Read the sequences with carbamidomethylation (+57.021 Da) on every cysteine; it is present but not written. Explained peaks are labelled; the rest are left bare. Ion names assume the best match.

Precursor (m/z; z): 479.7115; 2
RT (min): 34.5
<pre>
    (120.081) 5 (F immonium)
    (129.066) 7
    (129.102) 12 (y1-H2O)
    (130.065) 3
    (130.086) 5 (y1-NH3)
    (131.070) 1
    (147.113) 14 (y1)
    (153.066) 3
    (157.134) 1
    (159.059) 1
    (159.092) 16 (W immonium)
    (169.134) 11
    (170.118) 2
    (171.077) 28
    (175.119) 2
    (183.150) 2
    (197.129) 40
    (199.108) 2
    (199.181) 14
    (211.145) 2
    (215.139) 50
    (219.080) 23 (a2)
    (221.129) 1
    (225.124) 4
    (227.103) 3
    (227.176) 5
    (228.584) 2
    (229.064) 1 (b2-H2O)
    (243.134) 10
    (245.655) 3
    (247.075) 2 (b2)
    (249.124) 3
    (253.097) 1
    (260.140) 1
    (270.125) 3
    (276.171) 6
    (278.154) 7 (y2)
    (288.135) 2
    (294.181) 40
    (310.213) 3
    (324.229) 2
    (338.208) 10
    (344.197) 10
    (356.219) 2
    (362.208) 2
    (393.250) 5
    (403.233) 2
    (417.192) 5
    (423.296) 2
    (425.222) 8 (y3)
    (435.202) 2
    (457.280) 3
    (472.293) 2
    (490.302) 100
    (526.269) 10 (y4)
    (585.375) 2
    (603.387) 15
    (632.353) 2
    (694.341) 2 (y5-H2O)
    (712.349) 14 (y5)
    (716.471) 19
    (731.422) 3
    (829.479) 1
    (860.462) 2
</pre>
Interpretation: DMWTFMK, 99%
Modified residues: none
Formula: C44H63N9O11S2
Precursor mass error: -0.4 ppm
Matched intensity: 21%
Bond coverage: 5 of 6
Organism: Homo sapiens
Likely co-fragmented peptide: EILIPVFK, 2+, precursor 479.80. Ions: b2 243.134, y2 294.181, b3 356.219, y3 393.250, y4 490.302, y5 603.387, y6 716.471

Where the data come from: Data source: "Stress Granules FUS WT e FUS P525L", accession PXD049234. Species sampled: Homo sapiens. Sample details: material: stress granule immunoprecipitate; genotype: FUS wild type; treatment: anti-GFP pull-down (GFP-G3BP1); stress: sodium arsenite 0.5 mM. Proteolytic enzyme: trypsin. Instrument: Orbitrap Exploris 480, HCD.